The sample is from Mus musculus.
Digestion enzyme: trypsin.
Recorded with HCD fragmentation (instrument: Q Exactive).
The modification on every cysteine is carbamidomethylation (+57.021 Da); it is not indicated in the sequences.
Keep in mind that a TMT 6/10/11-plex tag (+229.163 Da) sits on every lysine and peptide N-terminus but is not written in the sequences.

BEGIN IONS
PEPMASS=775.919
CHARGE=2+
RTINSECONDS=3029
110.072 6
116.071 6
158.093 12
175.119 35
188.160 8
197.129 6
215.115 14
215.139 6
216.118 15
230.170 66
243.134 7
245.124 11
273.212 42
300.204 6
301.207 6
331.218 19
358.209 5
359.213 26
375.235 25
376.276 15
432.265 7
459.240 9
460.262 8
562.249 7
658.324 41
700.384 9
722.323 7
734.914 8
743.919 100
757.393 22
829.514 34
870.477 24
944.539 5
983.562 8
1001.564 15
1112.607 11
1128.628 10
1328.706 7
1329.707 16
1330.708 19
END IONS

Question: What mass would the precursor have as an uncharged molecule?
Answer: 1549.823 Da, found by subtracting 1.00728 from the m/z and multiplying the difference by 2.

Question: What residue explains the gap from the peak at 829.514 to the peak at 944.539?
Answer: The spacing comes out at 115.025. That corresponds to aspartate (D), residue mass 115.027.

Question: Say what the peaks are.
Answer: 175.119 = y1 +R | 375.235 = y3 +IS | 829.514 = y7 | 944.539 = y8 +D | 359.213 = b1 +E | 460.262 = b2 +T | 722.323 = b4 +M[Oxidation]D | 158.093 = y1-NH3 | 245.124 = y2-NH3 | 358.209 = y3-NH3 | 1128.628 = y10-CH4SO | 658.324 = b4-CH4SO | 757.393 = b5-CH4SO | 870.477 = b6-CH4SO | 983.562 = b7-CH4SO | 1112.607 = b8-CH4SO | 331.218 = a1 | 432.265 = a2 | 743.919 = precursor-CH4SO^2 | 230.170 = whole tag

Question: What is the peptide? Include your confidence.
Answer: ETM[Oxidation]DVLLEISR (confidence 99%)